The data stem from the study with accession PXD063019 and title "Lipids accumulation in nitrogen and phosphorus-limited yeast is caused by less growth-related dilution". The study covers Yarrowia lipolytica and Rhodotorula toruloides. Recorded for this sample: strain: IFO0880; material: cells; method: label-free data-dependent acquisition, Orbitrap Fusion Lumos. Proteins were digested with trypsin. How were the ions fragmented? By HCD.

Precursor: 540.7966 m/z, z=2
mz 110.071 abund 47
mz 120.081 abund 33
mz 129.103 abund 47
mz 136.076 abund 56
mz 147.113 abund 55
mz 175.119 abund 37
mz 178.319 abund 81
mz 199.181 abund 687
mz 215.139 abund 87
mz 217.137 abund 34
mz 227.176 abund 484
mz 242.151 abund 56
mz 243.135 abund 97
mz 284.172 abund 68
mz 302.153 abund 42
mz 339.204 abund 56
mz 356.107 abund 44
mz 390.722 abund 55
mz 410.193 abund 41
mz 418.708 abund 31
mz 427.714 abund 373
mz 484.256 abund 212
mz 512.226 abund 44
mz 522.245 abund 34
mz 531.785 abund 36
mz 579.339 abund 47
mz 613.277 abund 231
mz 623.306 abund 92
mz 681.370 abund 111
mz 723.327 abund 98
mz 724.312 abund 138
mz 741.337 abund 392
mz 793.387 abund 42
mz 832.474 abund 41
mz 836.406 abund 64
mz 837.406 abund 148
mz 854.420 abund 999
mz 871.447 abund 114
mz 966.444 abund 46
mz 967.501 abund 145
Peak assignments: 147.11 = y1, 284.17 = y2, 512.23 = y3, 613.28 = y4, 741.34 = y5, 854.42 = y6, 427.71 = y6(2+), 967.50 = y7, 484.26 = y7(2+), 227.18 = b2, 129.10 = y1-18, 723.33 = y5-18, 724.31 = y5-17, 836.41 = y6-18, 418.71 = y6-18(2+), 199.18 = a2, 242.15 = internal IQ, 110.07 = imm H
Ranking:
1. LLIQTC(nem)HK (very strong)
Elemental formula: C48H81N13O13S
Theoretical neutral mass: 1079.5798 Da
Mass error: -1.0 ppm
Share of listed intensity explained: 75%
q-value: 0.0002
Precursor neutral mass: 1079.579 Da